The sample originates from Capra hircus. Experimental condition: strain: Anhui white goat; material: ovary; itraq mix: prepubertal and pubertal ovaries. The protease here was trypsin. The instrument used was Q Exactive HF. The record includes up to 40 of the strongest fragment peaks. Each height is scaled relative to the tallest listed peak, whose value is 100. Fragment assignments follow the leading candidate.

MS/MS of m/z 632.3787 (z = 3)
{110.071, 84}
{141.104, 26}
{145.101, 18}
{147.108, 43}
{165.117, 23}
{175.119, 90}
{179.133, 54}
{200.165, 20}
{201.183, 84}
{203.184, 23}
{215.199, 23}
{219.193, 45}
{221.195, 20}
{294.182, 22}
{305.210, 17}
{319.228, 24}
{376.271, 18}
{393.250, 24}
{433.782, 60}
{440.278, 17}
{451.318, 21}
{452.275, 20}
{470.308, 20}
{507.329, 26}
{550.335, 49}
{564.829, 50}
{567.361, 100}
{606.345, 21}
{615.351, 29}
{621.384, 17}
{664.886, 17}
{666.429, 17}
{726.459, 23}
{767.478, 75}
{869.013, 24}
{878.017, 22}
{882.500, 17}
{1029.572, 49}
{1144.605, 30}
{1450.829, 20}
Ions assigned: nothing assigned
Candidate: unknown
Neutral mass: 1894.114 Da